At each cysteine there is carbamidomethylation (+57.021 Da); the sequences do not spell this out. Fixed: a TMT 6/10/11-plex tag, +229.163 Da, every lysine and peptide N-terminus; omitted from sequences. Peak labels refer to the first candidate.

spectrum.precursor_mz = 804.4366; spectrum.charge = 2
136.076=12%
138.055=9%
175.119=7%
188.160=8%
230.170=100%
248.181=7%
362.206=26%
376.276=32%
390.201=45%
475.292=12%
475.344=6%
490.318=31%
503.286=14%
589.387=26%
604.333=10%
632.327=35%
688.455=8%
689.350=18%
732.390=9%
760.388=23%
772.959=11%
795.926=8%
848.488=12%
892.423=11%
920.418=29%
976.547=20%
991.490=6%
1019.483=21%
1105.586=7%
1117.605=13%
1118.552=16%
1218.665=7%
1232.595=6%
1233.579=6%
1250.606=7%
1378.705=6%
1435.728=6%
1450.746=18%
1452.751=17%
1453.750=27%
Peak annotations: 230.170 -> whole tag; 362.206 -> a1+; 376.276 -> y1+; 390.201 -> b1+; 475.292 -> a2+; 490.318 -> y2+; 503.286 -> b2+; 589.387 -> y3+; 604.333 -> a3+; 632.327 -> b3+; 688.455 -> y4+; 689.350 -> b4+; 732.390 -> a5+; 760.388 -> b5+; 795.926 -> parent-NH3++; 848.488 -> y5+; 892.423 -> a6+; 920.418 -> b6+; 976.547 -> y7+; 991.490 -> a7+; 1019.483 -> b7+; 1105.586 -> y8+; 1118.552 -> b8+; 1218.665 -> y9+; 1232.595 -> b9+
Peptide call: CLEGACVVNK 99%
PTMs: only the fixed ones
Elemental formula: C62[13C]8H120N16[15N]2O20S2
Mass error: +0.6 ppm
Bonds covered: 9 of 9
Protein match: Prolow-density lipoprotein receptor-related protein 1 (LRP1, Q07954)
Position in protein: 4347-4356
Residues whose order the peaks leave open: none

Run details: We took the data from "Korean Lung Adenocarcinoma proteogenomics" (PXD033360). Species sampled: Homo sapiens. Experimental condition: material: lung tissue; clinical group: never-smoker lung adenocarcinoma without EGFR or ALK alteration; extract: tryptic peptides, high-pH reversed-phase fraction, global proteome; fraction: 21. The digest was prepared with trypsin. Acquired on Q Exactive with HCD.